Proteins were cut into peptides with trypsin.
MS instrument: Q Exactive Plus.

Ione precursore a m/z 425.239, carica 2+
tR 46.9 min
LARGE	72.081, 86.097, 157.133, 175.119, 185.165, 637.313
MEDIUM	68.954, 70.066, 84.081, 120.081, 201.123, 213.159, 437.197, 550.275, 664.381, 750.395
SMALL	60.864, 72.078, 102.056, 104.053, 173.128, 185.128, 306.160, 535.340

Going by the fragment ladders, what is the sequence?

The uncharged mass of the precursor at m/z 425.239 (2+) is 848.463 Da.

y ions in order from the C-terminus, measured from water plus a proton (19.018):
y1 175.119: +156.101 = R
y2 306.160: +131.041 = M
y3 437.197: +131.037 = M
y4 550.275: +113.078 = L/I
y5 637.313: +87.038 = S
y6 750.395: +113.082 = L/I
From: last y ion; to: whole peptide (MH+); difference: 99.08 = V

The match is the peptide VLSLMMR. Its calculated mass is 848.461 Da. The ladders do not distinguish L from I.

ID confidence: high, 99%
Interpreted peaks: 72.081 imm(V), 86.097 imm(L/I), 104.053 imm(M), 173.128 int. LS-28, 175.119 y1, 185.165 a2, 201.123 int. LS, 213.159 b2, 306.160 y2, 437.197 y3, 550.275 y4, 637.313 y5, 750.395 y6